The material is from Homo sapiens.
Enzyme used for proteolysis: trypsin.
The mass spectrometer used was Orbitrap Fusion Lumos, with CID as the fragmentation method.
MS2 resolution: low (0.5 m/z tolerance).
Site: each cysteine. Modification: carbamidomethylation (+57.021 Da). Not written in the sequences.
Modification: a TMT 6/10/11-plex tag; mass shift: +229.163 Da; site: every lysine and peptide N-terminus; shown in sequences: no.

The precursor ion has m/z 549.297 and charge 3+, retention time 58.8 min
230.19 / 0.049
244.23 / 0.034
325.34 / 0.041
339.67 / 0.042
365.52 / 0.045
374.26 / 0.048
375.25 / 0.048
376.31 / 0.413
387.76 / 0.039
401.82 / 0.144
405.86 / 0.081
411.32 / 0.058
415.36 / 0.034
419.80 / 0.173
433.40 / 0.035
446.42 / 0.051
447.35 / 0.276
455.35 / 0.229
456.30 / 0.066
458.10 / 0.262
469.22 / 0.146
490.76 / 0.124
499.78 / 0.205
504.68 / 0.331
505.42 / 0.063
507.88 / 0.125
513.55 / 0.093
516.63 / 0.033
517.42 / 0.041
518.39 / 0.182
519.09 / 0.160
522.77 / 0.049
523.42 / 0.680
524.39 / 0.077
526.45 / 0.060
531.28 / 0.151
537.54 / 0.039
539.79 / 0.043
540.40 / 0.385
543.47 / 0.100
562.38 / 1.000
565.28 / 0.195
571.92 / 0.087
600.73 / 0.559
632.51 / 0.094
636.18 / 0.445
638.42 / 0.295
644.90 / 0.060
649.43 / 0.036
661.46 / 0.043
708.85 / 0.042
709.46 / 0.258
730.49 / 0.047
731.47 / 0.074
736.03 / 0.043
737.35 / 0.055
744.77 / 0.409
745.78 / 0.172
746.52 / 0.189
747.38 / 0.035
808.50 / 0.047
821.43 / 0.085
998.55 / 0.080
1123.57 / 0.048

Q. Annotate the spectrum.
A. b7++ at 562.38 | y2 at 523.42 | b8++ at 636.18 | y1 at 376.31 | b6++ at 504.68 | y3 at 638.42 | y4 at 709.46 | b4++ at 419.80 | b5++ at 469.22 | prec-H2O+++ at 543.47 | b4-NH3 at 821.43 | y2 isotope at 524.39 | b7 at 1123.57 | y5 at 808.50 | b3-NH3 at 661.46

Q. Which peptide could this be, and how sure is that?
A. {"REYCVADFK": "firm"}

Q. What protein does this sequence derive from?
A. Threonylcarbamoyladenosine tRNA methylthiotransferase (CDKAL1, Q5VV42), residues 335 to 343.